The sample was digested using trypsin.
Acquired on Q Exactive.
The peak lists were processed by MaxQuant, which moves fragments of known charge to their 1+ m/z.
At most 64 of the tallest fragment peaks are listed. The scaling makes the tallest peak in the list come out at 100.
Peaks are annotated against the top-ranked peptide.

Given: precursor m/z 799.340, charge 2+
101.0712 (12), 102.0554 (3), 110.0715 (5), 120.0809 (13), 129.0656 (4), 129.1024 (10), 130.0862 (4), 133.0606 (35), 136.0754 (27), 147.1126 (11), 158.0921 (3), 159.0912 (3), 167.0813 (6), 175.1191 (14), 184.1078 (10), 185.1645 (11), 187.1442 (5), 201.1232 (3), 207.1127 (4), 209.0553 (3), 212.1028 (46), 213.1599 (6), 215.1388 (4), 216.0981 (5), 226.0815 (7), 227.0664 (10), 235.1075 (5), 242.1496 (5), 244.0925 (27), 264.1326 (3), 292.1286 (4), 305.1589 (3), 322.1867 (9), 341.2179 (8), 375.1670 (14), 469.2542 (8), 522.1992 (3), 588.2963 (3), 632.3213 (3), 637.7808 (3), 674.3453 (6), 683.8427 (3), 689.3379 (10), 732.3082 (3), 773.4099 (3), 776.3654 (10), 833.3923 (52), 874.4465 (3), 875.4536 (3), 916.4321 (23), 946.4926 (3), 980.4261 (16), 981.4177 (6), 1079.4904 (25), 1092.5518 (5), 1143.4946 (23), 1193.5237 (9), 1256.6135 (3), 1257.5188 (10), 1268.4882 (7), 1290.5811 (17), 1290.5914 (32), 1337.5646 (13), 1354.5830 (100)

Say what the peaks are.
175.1191 [y1], 322.1867 [y2], 469.2542 [y3], 632.3213 [y4], 689.3379 [y5], 776.3654 [y6], 833.3923 [y7], 980.4261 [y8], 1143.4946 [y9], 1354.5830 [y11], 244.0925 [b2], 158.0921 [y1-NH3], 305.1589 [y2-NH3], 916.4321 [y8-CH4SO], 1079.4904 [y9-CH4SO], 1290.5914 [y11-CH4SO], 1337.5646 [y11-NH3], 226.0815 [b2-H2O], 227.0664 [b2-NH3], 216.0981 [a2], 184.1078 [internal PN-CO], 212.1028 [internal PN], 375.1670 [internal PNY], 522.1992 [internal PNYM(ox)], 101.0712 [imm. Q], 120.0809 [imm. F], 136.0754 [imm. Y]

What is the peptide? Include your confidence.
DQPNYM(ox)GSGYFFR
Confidence: 0.99

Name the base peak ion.
The peak at m/z 1354.5830 is the ion y11, which here means the last 11 residues (PNYMGSGYFFR), charge 1+.

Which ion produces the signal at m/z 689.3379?
The ion y5 accounts for m/z 689.3379: the last 5 residues (GYFFR), charge 1+.